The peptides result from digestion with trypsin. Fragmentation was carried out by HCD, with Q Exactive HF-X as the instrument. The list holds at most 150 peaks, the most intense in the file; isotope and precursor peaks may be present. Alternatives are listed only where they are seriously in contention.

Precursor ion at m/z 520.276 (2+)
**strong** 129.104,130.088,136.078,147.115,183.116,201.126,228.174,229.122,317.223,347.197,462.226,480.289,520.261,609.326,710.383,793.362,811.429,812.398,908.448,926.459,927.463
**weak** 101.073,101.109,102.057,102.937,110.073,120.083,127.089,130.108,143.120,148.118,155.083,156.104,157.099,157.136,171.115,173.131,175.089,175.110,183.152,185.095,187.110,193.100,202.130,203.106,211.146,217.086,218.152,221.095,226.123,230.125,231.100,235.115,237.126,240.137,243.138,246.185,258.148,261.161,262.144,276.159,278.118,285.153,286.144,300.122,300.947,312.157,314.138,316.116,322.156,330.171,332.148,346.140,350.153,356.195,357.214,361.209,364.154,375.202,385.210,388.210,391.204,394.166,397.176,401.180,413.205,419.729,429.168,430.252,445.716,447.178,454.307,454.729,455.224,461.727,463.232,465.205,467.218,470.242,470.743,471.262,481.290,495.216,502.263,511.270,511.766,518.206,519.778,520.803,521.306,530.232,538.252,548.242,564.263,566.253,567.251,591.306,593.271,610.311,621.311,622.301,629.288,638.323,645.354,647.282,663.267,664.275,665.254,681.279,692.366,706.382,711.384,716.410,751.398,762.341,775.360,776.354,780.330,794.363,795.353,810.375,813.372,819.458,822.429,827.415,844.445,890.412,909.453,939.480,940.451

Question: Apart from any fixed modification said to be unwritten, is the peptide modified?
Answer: No modification to report.

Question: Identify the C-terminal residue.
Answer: Lysine, written K.

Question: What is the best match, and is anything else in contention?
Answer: LDTTEYAVK (0.99)

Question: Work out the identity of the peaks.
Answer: y1 (147.115); y2 (246.185); y3 (317.223); y4 (480.289); y6 (710.383); y7 (811.429); y8 (926.459); b2 (229.122); b3 (330.171); y1-H2O (129.104); y1-NH3 (130.088); y2-H2O (228.174); y6-H2O (692.366); y8-H2O (908.448); y8-H2O²⁺ (454.729); y8-NH3²⁺ (455.224); b3-H2O (312.157); b4-H2O (413.205); b7-H2O (776.354); a2 (201.126); prec-H2O²⁺ (511.270); prec-NH3²⁺ (511.766); int(AV-CO) (143.120); int(AV) (171.115); int(TT-CO) (175.110); int(TT-H2O) (185.095); int(TT) (203.106); int(DT) (217.086); int(TE) (231.100); int(TTE-H2O) (314.138); int(TTE) (332.148); int(EYA) (364.154); int(TEY) (394.166); int(DTTE) (447.178); int(TEYA) (465.205); int(TTEY) (495.216); imm K (101.109); imm E (102.057); imm Y (136.078); y1-H2O iso1 (130.108); y1 iso1 (148.118); a2 iso1 (202.130); b2 iso1 (230.125); y4 iso1 (481.290); y6 iso1 (711.384); y8-H2O iso1 (909.453); y8 iso1 (927.463)

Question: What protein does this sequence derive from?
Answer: 3-oxoacyl-[acyl-carrier-protein] synthase 2 (fabF, A0A1D2KUI8, Brochothrix thermosphacta), residues 40 to 48.

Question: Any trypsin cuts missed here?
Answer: Missed cleavages: none.

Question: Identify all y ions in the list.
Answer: y1, y2, y3, y4, y6, y7 and y8.